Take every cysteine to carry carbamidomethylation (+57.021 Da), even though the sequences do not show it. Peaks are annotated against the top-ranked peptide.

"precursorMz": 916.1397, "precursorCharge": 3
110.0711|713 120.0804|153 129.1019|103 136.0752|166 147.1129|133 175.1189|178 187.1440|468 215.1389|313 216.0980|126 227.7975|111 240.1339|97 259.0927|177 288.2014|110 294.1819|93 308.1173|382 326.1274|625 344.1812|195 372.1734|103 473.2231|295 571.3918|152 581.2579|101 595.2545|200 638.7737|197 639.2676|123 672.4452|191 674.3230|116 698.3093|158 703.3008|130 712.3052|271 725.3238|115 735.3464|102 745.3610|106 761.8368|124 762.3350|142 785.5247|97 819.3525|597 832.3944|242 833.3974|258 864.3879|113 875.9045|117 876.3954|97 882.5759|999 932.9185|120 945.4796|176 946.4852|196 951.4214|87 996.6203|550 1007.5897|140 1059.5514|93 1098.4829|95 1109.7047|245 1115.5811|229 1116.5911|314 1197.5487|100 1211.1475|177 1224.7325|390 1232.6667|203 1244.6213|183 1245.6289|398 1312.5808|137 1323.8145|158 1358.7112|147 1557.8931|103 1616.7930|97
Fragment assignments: 110.0711 [immonium H], 120.0804 [immonium F], 175.1189 [y1], 187.1440 [int LT-CO], 215.1389 [int LT], 259.0927 [int EE], 288.2014 [y2], 308.1173 [b3-H2O], 326.1274 [b3], 571.3918 [y5], 595.2545 [b10²⁺], 638.7737 [b11²⁺], 672.4452 [y6], 703.3008 [b12-H2O²⁺], 712.3052 [b12²⁺], 735.3464 [int PNKEEH], 761.8368 [b13²⁺], 762.3350 [b13²⁺ iso1], 785.5247 [y7], 819.3525 [b14²⁺], 875.9045 [b15²⁺], 882.5759 [y8], 932.9185 [b16²⁺], 996.6203 [y9], 1109.7047 [y10], 1211.1475 [y21²⁺], 1224.7325 [y11], 1323.8145 [y12], 1557.8931 [y14]
Proposed peptides:
1. GMHPNKEEHESFVDINPLTGIILR [99%]
PTMs: none
Calculated mass: 2745.3908 Da
Precursor mass error: +2.3 ppm
Explained intensity: 60%
Bond coverage: 13 of 23
Species: Mus musculus
Neutral mass: 2745.397 Da
Residues the ladder does not order: G1-H3, P4-E10, G20-I22

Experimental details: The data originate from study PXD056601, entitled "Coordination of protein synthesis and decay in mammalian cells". The sample material stems from Mus musculus. Protein cleavage by trypsin. Acquisition: HCD on Orbitrap Exploris 480.